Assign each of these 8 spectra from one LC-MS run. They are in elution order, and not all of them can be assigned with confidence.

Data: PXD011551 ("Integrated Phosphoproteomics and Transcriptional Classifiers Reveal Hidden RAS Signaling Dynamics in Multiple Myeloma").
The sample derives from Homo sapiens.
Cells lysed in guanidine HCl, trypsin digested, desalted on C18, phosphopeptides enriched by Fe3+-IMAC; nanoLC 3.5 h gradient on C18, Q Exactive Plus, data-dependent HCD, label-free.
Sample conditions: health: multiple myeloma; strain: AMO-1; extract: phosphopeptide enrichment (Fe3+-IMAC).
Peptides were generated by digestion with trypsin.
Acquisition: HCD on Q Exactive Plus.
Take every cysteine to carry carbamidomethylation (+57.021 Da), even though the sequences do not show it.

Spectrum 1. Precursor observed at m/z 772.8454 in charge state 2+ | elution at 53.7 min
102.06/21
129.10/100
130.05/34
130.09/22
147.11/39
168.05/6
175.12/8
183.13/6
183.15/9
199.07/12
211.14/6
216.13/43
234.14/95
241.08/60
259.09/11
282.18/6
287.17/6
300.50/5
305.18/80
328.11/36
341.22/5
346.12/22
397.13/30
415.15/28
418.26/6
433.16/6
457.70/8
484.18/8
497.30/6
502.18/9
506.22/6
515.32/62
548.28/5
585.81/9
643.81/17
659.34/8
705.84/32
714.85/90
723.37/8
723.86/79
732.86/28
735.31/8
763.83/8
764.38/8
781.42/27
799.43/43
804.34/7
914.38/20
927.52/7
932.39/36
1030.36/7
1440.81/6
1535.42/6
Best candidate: [+42.0106]-SESSSKSS[+79.9663]QPLASK [90%]; or [+42.0106]-SESSSKS[+79.9663]SQPLASK [5%]
The site of the modification is ambiguous.
Bond coverage: 10 of 13
Protein: High mobility group protein HMG-I/HMG-Y (HMGA1, P17096)
Peak assignments for the first candidate:
a1: 102.06
y1-18: 129.10
b1: 130.05
y1-17: 130.09
y1: 147.11
int. PL-28: 183.15
int. PL: 211.14
y2-18: 216.13
y2: 234.14
b2-18: 241.08
b2: 259.09
int. PLA: 282.18
y3-18: 287.17
y3: 305.18
b3-18: 328.11
b3: 346.12
b4-18: 415.15
y4: 418.26
b4: 433.16
y5-18: 497.30
b5-18: 502.18
y5: 515.32
y12^2: 643.81
y13-98^2: 659.34
parent-98^2: 723.86
b7: 735.31
parent-18^2: 763.83
y8-98: 799.43
b8-98: 804.34
y9-98: 927.52
b9-98: 932.39
b9: 1030.36

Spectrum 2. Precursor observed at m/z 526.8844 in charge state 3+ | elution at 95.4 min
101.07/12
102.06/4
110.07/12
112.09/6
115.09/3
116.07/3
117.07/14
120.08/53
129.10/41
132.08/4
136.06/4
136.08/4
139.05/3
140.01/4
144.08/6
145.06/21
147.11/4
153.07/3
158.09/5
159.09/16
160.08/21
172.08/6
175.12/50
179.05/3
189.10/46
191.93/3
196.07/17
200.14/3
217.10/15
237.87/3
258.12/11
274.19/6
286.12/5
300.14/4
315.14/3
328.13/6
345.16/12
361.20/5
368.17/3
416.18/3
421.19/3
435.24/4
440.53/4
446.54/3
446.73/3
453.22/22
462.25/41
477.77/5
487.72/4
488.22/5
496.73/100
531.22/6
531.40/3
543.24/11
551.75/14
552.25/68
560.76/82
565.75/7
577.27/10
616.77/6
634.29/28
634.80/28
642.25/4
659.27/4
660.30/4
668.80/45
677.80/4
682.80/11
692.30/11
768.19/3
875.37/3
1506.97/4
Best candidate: GSS[+79.9663]FQSGRDDTWR [99%]
Bond coverage: 10 of 12
Protein: Exocyst complex component 2 (EXOC2, Q96KP1)
Peak assignments:
imm. Q: 101.07
imm. R-17: 112.09
a2: 117.07
imm. F: 120.08
b2: 145.06
y1-17: 158.09
imm. W: 159.09
y1: 175.12
y2: 361.20
y7^2: 453.22
y3: 462.25
y8-18^2: 487.72
y8-17^2: 488.22
y8^2: 496.73
y9-18^2: 551.75
y9-17^2: 552.25
y9^2: 560.76
y4: 577.27
y10^2: 634.29
y10^2 iso1: 634.80
y11-98^2: 668.80
y5: 692.30

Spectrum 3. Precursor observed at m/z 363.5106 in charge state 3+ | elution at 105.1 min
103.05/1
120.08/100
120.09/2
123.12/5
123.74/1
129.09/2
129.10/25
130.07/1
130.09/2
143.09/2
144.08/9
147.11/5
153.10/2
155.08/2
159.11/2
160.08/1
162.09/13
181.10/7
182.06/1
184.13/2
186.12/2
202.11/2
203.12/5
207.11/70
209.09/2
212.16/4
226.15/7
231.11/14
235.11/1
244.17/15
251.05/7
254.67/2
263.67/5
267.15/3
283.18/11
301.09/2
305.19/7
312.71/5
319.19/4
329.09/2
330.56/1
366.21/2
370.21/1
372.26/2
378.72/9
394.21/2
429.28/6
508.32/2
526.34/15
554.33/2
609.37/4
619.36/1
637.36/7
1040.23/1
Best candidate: SFFT[+79.9663]PGKPK [99%]
Bond coverage: 6 of 8
Protein: Sister chromatid cohesion protein PDS5 homolog B (PDS5B, Q9NTI5)
Peak assignments:
imm. F: 120.08
y1-18: 129.10
y1-17: 130.09
y1: 147.11
int. PG: 155.08
int. GK: 186.12
a2: 207.11
y2-18: 226.15
b2: 235.11
y2: 244.17
y5^2: 263.67
int. PGK: 283.18
int. FT[+79.9663]-28: 301.09
y6-98^2: 305.19
int. FT[+79.9663]: 329.09
y3: 372.26
y7-98^2: 378.72
y4: 429.28
y5: 526.34
y6-98: 609.37

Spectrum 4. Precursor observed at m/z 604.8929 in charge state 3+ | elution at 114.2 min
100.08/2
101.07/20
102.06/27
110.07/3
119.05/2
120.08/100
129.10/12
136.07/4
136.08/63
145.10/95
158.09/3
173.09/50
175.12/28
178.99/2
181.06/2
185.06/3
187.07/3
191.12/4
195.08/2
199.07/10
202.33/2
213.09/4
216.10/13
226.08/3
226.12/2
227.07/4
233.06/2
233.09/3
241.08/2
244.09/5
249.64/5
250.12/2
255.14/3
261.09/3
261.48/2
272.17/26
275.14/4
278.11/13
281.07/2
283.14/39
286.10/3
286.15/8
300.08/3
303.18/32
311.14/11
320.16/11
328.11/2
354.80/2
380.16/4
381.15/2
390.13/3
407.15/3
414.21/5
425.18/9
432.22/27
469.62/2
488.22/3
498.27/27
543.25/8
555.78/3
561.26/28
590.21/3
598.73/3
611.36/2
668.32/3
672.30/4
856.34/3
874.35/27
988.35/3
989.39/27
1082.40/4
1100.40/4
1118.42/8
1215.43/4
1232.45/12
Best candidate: TAFYNEDDS[+79.9663]EEEQR [99%]
Bond coverage: 6 of 13
Protein: PH-interacting protein (PHIP, Q8WWQ0)
Peak assignments:
imm. Q: 101.07
imm. E: 102.06
imm. F: 120.08
imm. Y: 136.08
a2: 145.10
y1-17: 158.09
b2: 173.09
y1: 175.12
int. NE-28: 216.10
int. NE-18: 226.08
int. NE: 244.09
int. YN-28: 250.12
int. YN: 278.11
int. FY-28: 283.14
y2-17: 286.15
y2: 303.18
int. FY: 311.14
b3: 320.16
y6-98^2: 380.16
int. YNE: 407.15
y3-18: 414.21
int. FYN: 425.18
y3: 432.22
y4-18: 543.25
y4: 561.26
y5-18: 672.30
y7-98: 874.35
y8-98: 989.39
y9-98: 1118.42

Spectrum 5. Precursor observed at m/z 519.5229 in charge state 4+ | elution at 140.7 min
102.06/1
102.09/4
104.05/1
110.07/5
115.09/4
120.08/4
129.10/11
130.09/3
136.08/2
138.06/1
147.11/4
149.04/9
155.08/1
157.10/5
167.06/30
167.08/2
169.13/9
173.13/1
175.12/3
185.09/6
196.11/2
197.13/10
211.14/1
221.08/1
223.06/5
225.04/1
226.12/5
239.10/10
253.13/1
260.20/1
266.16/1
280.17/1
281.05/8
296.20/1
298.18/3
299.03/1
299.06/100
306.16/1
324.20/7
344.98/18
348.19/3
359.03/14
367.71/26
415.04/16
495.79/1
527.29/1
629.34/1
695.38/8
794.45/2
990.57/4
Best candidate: SPLLAGGS[+79.9663]PPQPVVPAHKDK [85%]
Bond coverage: 7 of 19
Protein: Nucleoporin NUP35 (NUP35, Q8NFH5)
Peak assignments:
imm. H: 110.07
y1-18: 129.10
y1-17: 130.09
y1: 147.11
a2: 157.10
b2-18: 167.08
b2: 185.09
b3-18: 280.17
b3: 298.18
y6^2: 348.19
y9^2: 495.79
y4: 527.29
y6: 695.38
y7: 794.45
y9: 990.57

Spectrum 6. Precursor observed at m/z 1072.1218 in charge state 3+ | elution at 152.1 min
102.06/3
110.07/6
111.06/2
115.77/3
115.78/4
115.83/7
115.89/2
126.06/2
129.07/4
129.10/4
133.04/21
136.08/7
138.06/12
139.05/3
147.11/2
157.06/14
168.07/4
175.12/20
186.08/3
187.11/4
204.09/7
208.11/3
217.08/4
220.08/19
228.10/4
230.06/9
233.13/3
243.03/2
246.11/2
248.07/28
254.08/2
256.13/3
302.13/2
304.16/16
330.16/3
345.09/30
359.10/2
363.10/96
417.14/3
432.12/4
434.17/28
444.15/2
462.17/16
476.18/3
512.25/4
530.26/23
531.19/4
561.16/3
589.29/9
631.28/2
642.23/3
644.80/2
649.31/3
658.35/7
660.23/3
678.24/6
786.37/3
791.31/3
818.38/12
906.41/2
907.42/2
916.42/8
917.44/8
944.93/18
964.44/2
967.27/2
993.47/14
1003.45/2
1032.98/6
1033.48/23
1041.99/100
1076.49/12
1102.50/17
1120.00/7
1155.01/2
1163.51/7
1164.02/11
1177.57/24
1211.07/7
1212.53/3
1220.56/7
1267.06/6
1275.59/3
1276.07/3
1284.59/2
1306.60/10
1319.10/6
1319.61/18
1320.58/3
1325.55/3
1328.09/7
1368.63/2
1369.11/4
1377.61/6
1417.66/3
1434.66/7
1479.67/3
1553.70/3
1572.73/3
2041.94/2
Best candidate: CSDVSELSSS[+79.9663]PPGPYHQEPYVCKPEER [95%]
Bond coverage: 19 of 26
Protein: 5'-AMP-activated protein kinase subunit beta-1 (PRKAB1, Q9Y478)
Peak assignments:
imm. E: 102.06
imm. H: 110.07
a1: 133.04
imm. Y: 136.08
y1: 175.12
int. VS: 187.11
int. SE: 217.08
a2: 220.08
b2-18: 230.06
b2: 248.07
int. SDV: 302.13
y2: 304.16
int. SEL: 330.16
b3-18: 345.09
b3: 363.10
a4: 434.17
b4-18: 444.15
b4: 462.17
y4-18: 512.25
y4: 530.26
b5-18: 531.19
y9^2: 589.29
y10-18^2: 644.80
y5: 658.35
b6-18: 660.23
b6: 678.24
y12^2: 786.37
b7: 791.31
y6: 818.38
y14-18^2: 907.42
y14^2: 916.42
y7: 917.44
y15^2: 944.93
y16^2: 993.47
y17-18^2: 1032.98
y17-17^2: 1033.48
y17^2: 1041.99
y18-98^2: 1076.49
y19-98^2: 1120.00
y9: 1177.57
y20^2: 1212.53
y22-98^2: 1284.59
y10: 1306.60
y23-98^2: 1328.09
y11-17: 1417.66
y11: 1434.66
y12-18: 1553.70

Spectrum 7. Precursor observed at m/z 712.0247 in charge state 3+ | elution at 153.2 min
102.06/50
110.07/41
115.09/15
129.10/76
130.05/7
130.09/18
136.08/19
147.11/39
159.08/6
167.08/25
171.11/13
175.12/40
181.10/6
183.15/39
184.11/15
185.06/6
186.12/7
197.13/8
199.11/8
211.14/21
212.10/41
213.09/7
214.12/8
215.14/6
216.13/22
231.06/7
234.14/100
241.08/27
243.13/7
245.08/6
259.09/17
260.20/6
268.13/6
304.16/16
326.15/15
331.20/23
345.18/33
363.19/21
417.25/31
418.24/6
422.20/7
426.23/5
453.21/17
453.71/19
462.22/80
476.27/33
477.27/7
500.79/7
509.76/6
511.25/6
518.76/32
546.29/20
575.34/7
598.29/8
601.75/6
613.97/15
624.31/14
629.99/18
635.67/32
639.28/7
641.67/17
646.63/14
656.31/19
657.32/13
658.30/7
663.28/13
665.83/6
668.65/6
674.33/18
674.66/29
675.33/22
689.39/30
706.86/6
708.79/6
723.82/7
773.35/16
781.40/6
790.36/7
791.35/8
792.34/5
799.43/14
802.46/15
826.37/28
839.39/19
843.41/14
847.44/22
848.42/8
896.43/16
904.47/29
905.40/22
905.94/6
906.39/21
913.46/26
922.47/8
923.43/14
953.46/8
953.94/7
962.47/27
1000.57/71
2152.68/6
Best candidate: LPNNSSRPST[+79.9663]PTINVLESK [50%]; or LPNNSSRPS[+79.9663]TPTINVLESK [30%]; or LPNNSS[+79.9663]RPSTPTINVLESK [10%]; or LPNNS[+79.9663]SRPSTPTINVLESK [10%]
The site of the modification is ambiguous.
Protein: Histone-lysine N-methyltransferase EZH2 (EZH2, Q15910)
Peak assignments for the first candidate:
imm. E: 102.06
y1-18: 129.10
y1-17: 130.09
y1: 147.11
a2: 183.15
b2: 211.14
y2-18: 216.13
y2: 234.14
int. PNN: 326.15
y3-18: 345.18
y3: 363.19
b4-17: 422.20
int. PTIN: 426.23
y4: 476.27
y9^2: 500.79
b10-98^2: 518.76
y5: 575.34
int. PNNSSR: 656.31
y12-18^2: 674.33
y6: 689.39
y15-98^2: 799.43
y7: 802.46
y15^2: 848.42
y16-18^2: 896.43
y17-98^2: 913.46
y17-18^2: 953.46
y17-17^2: 953.94
y17^2: 962.47
y9: 1000.57

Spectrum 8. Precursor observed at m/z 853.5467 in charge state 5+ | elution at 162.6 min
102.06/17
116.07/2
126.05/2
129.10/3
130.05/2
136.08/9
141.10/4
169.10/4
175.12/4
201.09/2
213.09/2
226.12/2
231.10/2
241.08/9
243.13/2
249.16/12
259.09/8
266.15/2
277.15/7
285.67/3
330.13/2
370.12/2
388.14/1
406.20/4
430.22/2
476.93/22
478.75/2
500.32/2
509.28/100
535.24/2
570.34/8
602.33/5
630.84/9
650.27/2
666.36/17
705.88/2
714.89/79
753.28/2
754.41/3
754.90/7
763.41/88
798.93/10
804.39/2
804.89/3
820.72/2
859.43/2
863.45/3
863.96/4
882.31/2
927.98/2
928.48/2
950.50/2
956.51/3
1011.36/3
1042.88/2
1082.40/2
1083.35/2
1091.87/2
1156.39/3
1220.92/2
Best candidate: YLEEDNS[+79.9663]DES[+79.9663]DAEGEHGDGAEEEAPPAGPRPGPEPAGLGR [90%]
Bond coverage: 15 of 39
Protein: Protein unc-93 homolog B1 (UNC93B1, Q9H1C4)
Peak assignments:
imm. E: 102.06
imm. Y: 136.08
int. AP-28: 141.10
int. AP: 169.10
y1: 175.12
int. AE: 201.09
int. PAG: 226.12
int. EE-28: 231.10
int. EE-18: 241.08
int. LE: 243.13
a2: 249.16
int. EE: 259.09
int. APP: 266.15
b2: 277.15
y6^2: 285.67
int. AEE: 330.13
int. EEE-18: 370.12
int. EEE: 388.14
b3: 406.20
y15^3: 476.93
y16^3: 509.28
b4: 535.24
y6: 570.34
y12^2: 602.33
y13^2: 630.84
b5: 650.27
y14^2: 666.36
y15-18^2: 705.88
y15^2: 714.89
y16-18^2: 754.41
y16-17^2: 754.90
y16^2: 763.41
y17^2: 798.93
y18^2: 863.45
y19^2: 927.98
y19^2 iso1: 928.48
y10: 950.50
b20-98^2: 1091.87
b21-98^2: 1156.39
b22-98^2: 1220.92